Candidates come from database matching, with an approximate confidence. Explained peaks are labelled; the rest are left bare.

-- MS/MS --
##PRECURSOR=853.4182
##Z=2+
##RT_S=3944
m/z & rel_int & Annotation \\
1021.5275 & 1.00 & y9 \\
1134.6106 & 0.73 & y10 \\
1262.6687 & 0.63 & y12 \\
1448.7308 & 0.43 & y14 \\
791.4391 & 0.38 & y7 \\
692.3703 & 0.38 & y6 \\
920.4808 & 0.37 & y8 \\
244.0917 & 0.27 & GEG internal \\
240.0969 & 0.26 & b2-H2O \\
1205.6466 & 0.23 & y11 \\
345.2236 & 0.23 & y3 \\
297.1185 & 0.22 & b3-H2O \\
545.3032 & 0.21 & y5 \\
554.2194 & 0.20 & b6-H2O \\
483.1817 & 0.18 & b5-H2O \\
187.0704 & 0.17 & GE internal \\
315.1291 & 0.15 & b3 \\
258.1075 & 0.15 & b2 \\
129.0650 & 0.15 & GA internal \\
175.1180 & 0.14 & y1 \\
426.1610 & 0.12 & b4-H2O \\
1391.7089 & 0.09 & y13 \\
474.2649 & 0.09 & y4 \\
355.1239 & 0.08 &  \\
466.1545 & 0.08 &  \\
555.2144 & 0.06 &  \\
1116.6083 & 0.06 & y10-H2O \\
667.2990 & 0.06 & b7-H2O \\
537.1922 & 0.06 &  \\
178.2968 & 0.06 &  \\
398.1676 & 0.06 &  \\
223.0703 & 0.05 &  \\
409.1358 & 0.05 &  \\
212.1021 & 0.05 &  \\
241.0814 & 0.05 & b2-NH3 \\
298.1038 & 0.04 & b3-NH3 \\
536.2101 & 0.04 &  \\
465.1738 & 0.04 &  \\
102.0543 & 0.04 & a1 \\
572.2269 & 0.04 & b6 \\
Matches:
  EQGEGALTEVFAEGIR, probability 99%
Calculated monoisotopic mass: 1704.8319 Da; Order taken from the database: E1-Q2, G14-I15

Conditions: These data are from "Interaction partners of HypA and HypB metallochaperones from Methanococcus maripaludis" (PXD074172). Organism(s): Methanococcus maripaludis. Experimental condition: material: Strep-Tactin affinity-purified protein complexes. Digest: trypsin. Instrument for these spectra: Orbitrap Fusion Lumos.